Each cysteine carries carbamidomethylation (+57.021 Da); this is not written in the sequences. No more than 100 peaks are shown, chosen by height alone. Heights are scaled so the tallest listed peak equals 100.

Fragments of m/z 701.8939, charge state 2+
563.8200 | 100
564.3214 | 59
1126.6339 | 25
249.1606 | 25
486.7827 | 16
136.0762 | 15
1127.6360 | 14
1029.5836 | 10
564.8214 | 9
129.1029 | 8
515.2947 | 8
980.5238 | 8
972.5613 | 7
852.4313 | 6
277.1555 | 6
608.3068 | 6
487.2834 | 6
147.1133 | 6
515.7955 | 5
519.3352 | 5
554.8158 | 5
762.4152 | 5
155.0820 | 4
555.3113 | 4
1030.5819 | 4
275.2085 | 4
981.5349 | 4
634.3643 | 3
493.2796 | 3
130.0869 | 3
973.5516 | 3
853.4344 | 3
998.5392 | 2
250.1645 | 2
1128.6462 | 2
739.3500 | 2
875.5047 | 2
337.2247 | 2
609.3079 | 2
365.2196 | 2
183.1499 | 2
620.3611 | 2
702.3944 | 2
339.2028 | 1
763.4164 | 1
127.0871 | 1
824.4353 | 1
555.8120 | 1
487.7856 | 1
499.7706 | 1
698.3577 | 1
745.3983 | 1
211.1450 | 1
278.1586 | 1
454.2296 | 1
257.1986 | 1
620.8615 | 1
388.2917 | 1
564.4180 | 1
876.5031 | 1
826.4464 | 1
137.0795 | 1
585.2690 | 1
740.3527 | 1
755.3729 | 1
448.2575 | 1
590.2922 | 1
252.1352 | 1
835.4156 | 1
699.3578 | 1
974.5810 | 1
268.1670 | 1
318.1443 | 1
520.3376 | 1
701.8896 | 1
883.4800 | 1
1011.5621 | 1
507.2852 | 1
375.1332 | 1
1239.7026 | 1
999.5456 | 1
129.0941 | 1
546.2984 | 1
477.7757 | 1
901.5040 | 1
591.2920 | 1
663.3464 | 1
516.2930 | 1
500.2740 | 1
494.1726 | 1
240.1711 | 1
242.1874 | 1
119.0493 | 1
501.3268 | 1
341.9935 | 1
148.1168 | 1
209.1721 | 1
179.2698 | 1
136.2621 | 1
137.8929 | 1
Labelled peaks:
127.0871: PG-CO internal
129.1029: y1-H2O
130.0869: y1-NH3
136.0762: imm Y
137.0795: imm Y iso1
147.1133: y1
148.1168: y1 iso1
155.0820: PG internal
183.1499: LP-CO internal
211.1450: LP internal
242.1874: LK internal
249.1606: a2
250.1645: a2 iso1
252.1352: PGP internal
257.1986: y2-H2O
268.1670: LPG internal
275.2085: y2
277.1555: b2
278.1586: b2 iso1
339.2028: PLQ internal
365.2196: LPGP internal
375.1332: QDM internal
388.2917: y3
454.2296: PLQD internal
477.7757: y8-H2O^2
486.7827: y8^2
487.2834: y8^2 iso1
487.7856: y8^2 iso2
493.2796: PGPLQ internal
501.3268: y4-H2O
515.2947: y9^2
515.7955: y9^2 iso1
516.2930: y9^2 iso2
519.3352: y4
520.3376: y4 iso1
554.8158: y10-H2O^2
563.8200: y10^2
564.3214: y10^2 iso1
564.8214: y10^2 iso2
585.2690: PLQDM internal
608.3068: PGPLQD internal
609.3079: PGPLQD internal iso1
620.3611: y11^2
620.8615: y11^2 iso1
634.3643: y5
698.3577: PLQDML internal
699.3578: PLQDML internal iso1
701.8896: p^2
745.3983: y6-NH3
762.4152: y6
763.4164: y6 iso1
875.5047: y7
876.5031: y7 iso1
972.5613: y8
1011.5621: y9-H2O
1029.5836: y9
1030.5819: y9 iso1
1126.6339: y10
1127.6360: y10 iso1
1128.6462: y10 iso2
Rank 1: YLPGPLQDMLKK
Estimated confidence: 99%
PTMs: none
Chemical formula: C65H107N15O17S
Theoretical neutral mass: 1401.7690 Da
Matched intensity: 89%
Cleavages seen: 11 of 11
Protein: Complexin-1 (CPLX1, O14810)
Organism: Homo sapiens
Precursor neutral mass: 1401.773 Da
Order not shown by the fragments: none

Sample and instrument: Material from Homo sapiens was analysed. Protease used: trypsin. Fragmentation method: HCD.